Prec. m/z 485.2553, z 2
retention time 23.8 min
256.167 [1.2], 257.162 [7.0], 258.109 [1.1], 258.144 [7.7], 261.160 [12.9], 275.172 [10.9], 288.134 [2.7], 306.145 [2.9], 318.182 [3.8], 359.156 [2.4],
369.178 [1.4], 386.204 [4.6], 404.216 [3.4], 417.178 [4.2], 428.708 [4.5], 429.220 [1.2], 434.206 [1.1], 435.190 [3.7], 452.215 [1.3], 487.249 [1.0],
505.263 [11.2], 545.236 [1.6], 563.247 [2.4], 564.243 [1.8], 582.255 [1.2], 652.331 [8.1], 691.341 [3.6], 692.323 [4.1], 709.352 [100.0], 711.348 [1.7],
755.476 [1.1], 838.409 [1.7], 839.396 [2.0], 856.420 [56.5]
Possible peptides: {"IFGFTEQK": 0.99}
Modified residues: none; Elemental formula: C46H68N10O13; Error: -0.7 ppm; Bond coverage: 6 of 7; Protein match: 4-hydroxyphenylpyruvate dioxygenase (hppD, Q1D8M0); Position in protein: 183-190; Neutral mass: 968.496 Da; Residues the ladder does not order: Q7-K8
Fragment matches:
- 257.162: y2-H2O
- 258.109: int(EQ)
- 258.144: y2-NH3
- 261.160: b2
- 275.172: y2
- 288.134: int(GFT-H2O)
- 306.145: int(GFT)
- 318.182: b3
- 359.156: int(TEQ)
- 386.204: y3-H2O
- 404.216: y3
- 435.190: int(GFTE)
- 487.249: y4-H2O
- 505.263: y4
- 652.331: y5
- 691.341: y6-H2O
- 692.323: y6-NH3
- 709.352: y6
- 838.409: y7-H2O
- 839.396: y7-NH3
- 856.420: y7

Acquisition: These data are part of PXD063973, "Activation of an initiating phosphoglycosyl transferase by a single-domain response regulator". Sample organism: Myxococcus xanthus DK 1622. Experimental condition: strain: DK1622 background; material: cells. The proteins were cleaved with trypsin. Instrument: Orbitrap Exploris 480, HCD.